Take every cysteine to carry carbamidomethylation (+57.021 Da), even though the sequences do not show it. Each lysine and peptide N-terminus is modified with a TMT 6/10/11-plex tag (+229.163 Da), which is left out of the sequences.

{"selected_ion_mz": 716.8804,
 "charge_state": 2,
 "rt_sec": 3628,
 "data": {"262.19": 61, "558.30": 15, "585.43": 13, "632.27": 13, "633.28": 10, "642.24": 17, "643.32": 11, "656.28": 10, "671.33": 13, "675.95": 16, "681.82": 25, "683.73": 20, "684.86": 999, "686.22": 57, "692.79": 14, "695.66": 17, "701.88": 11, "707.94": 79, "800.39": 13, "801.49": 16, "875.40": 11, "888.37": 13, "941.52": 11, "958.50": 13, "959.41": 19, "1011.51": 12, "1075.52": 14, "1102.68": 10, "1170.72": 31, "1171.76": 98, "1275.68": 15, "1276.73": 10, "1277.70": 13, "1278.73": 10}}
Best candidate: QGGLAAM[Oxidation]QANAR
Match confidence: fairly confident, 90%
Also possible: none
PTMs: oxidation on M7
Precursor error: +0.5 ppm
Share of listed intensity explained: 6%
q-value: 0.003
Protein match: Phosphoserine aminotransferase (PAPYR_1542, A0ABQ8URU9)
Species: Paratrimastix pyriformis
Neutral mass: 1431.746 Da
Order taken from the database: Q1-R12
Interpreted peaks: 1170.72 = b10-NH3+; 707.94 = prec-H2O++

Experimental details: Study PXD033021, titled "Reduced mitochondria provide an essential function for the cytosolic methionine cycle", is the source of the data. In terms of species, the sample is from Paratrimastix pyriformis. Sample details: material: cells; tmt channels: differential centrifugation subcellular fractions (LOPIT). Protein digestion was performed with trypsin. Data were collected with CID fragmentation on Orbitrap Fusion. Expect fragment mass errors of up to 0.5 m/z.